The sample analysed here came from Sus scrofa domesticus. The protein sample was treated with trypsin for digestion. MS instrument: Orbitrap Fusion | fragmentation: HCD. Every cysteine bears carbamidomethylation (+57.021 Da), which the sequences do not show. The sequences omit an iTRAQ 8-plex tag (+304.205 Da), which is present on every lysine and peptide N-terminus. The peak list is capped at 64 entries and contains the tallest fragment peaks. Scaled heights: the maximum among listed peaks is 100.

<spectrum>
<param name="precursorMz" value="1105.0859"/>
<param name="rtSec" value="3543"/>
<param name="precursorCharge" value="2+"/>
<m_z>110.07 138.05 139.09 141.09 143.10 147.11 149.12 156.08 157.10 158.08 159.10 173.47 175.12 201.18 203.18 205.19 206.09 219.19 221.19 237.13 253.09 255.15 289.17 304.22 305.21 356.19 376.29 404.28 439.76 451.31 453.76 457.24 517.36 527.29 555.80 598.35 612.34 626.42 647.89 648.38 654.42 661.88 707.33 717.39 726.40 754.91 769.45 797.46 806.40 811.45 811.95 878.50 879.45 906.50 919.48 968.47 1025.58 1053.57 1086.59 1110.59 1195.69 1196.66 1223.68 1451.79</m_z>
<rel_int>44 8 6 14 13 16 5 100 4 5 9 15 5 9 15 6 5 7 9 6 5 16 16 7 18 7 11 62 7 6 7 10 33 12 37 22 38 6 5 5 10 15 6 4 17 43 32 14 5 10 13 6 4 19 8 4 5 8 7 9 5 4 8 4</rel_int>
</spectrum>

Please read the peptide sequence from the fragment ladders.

Precursor m/z 1105.0859, charge 2+, neutral mass 2208.157 Da.

y series, read from the C-terminus, starting from water plus a proton (19.018):
y1 156.08: +137.06 = H
y2 255.15: +99.07 = V
y3 356.19: +101.04 = T
y4 457.24: +101.05 = T
Step from the final y ion to the whole peptide (MH+): 1751.92 = a gap that this step does not resolve

b-ion ladder, read starting at the N-terminus, from a single proton (1.007):
b1 404.28: +403.27 = V with the terminal +304.21
b2 517.36: +113.08 = L/I
b3 654.42: +137.06 = H
b4 769.45: +115.03 = D
b5 906.50: +137.05 = H
b6 1053.57: +147.07 = F
b7 1110.59: +57.02 = G
b8 1223.68: +113.09 = L/I
b10 1451.79: +228.11 = possibly D + L/I, or E + V, or M + P

b 1451.79 plus y 457.24 differs from the neutral mass plus two protons by 301.14 = a gap that this step does not resolve

Reading, N- to C-terminus: VLHDHFGL(228.11 Da)(301.14 Da)TTVH (unresolved stretches are given as masses). Each L may be isoleucine.

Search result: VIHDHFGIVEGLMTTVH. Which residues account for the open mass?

VE accounts for the 228.11 gap (calc. 228.111).
GLM accounts for the 301.14 gap (calc. 301.146).
Peptide mass: 2208.167 Da (calculated).

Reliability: 99%
Annotated peaks:
156.08 y1
255.15 y2
356.19 y3
457.24 y4
404.28 b1
517.36 b2
654.42 b3
769.45 b4
906.50 b5
1053.57 b6
1110.59 b7
1223.68 b8
612.34 b8++
661.88 b9++
1451.79 b10
726.40 b10++
754.91 b11++
811.45 b12++
237.13 y2-H2O
968.47 y9-H2O
717.39 b10-H2O++
376.29 a1
626.42 a3
1025.58 a6
1195.69 a8
253.09 HD internal
110.07 imm(H)
811.95 b12++ isotope